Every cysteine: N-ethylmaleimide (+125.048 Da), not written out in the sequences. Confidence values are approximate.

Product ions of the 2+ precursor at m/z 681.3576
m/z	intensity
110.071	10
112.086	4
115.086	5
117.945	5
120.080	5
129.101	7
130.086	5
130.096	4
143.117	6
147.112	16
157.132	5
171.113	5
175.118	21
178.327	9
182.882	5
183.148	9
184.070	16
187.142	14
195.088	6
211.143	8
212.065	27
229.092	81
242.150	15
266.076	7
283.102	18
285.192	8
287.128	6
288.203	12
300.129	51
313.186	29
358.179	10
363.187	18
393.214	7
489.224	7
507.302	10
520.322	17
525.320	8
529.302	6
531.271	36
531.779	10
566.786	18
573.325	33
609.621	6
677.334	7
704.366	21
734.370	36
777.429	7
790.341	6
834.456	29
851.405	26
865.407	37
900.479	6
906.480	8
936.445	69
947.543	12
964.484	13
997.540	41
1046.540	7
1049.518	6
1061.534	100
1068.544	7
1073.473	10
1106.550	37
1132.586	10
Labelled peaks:
  147.112 y_1
  677.334 y_7
  734.370 y_8
  865.407 y_9
  936.445 y_10
  1049.518 y_11
  1106.550 y_12
  313.186 b_4
  129.101 y_1-H2O
  130.086 y_1-NH3
  115.086 a_2
  285.192 a_4
  242.150 AIG internal
Match: AAIGIAMGSGTDVAK [0.99]
Modified residues: none
Theoretical neutral mass: 1360.7021 Da
Error: -1.0 ppm
Cleavages seen: 7 of 14
Residues the ladder does not order: A1-I3, S9-A14

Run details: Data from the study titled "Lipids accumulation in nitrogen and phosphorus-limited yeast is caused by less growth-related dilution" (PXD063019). Organisms in this study: Yarrowia lipolytica and Rhodotorula toruloides. The sample: strain: IFO0880; material: cells; method: label-free data-dependent acquisition, Orbitrap Fusion Lumos. Proteolytic enzyme: trypsin. Fragmentation = HCD.